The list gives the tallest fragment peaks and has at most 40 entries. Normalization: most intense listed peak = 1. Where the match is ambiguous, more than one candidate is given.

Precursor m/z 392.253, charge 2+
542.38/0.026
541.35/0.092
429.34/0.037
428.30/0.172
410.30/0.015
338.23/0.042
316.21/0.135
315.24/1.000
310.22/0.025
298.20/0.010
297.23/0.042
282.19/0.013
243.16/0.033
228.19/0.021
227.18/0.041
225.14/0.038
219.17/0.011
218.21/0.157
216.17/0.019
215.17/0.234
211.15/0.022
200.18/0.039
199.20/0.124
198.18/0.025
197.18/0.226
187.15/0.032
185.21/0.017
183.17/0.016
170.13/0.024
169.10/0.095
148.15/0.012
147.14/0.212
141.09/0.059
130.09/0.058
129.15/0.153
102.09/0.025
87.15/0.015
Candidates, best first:
  EIIIPAK - 98%
PTMs: none
Explained intensity: 68%
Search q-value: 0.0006
Source protein: NADH dehydrogenase (Quinone) (Nmar_0280, A9A348)
Protein's organism: Nitrosopumilus maritimus
Neutral mass: 782.491 Da
Fragment ions:
ion	m/z
a1+	102.09
y1-H2O+	129.15
y1+	147.14
a2+	215.17
y2+	218.21
b2-H2O+	225.14
b2+	243.16
y3-H2O+	297.23
y3+	315.24
b3-H2O+	338.23
y4+	428.30
y4+ M+1	429.34
y5+	541.35
y5+ M+1	542.38

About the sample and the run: The sample was obtained from Nitrosopumilus maritimus SCM1. Recorded for this sample: strain: SCM1; material: whole cells; medium: trace metal clean medium with 1 mM ammonia. Proteolytic enzyme: trypsin. Acquired on Orbitrap Fusion. MS2 resolution: low (0.5 m/z tolerance).